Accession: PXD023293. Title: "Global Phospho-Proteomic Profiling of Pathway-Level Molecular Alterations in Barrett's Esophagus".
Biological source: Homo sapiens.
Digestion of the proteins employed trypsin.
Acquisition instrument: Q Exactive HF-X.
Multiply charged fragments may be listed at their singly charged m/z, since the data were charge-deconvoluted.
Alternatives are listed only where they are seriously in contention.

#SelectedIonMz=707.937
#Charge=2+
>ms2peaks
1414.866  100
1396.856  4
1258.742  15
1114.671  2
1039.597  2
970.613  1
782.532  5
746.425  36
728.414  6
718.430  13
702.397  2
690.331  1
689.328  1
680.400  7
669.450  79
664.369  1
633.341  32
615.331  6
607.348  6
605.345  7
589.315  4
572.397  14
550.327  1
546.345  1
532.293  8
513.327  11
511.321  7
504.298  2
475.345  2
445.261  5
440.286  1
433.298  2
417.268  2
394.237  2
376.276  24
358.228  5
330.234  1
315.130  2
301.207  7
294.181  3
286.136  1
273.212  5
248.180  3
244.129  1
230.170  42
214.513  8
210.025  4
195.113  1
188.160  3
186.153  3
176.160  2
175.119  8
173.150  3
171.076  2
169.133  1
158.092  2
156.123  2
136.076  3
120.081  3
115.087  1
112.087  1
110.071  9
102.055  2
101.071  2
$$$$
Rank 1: (+229.16)-AGSSTLPPVK(+229.16) - very strong, 99%
PTMs: a TMT 6/10/11-plex tag on the N-terminus and a TMT 6/10/11-plex tag on K10; Bond coverage: 9 of 9; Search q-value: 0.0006; Observed mass: 1413.859 Da
Fragment assignments:
- y1, 376.276
- y2, 475.345
- y3, 572.397
- y4, 669.450
- y5, 782.532
- y7, 970.613
- y9, 1114.671
- b1, 301.207
- b2, 358.228
- b3, 445.261
- b4, 532.293
- b5, 633.341
- b6, 746.425
- b9, 1039.597
- b5-H2O, 615.331
- b6-H2O, 728.414
- a1, 273.212
- a2, 330.234
- a3, 417.268
- a4, 504.298
- a5, 605.345
- a6, 718.430
- prec, 1414.866
- int. PP, 195.113
- int. PPV, 294.181
- cleaved tag, 230.170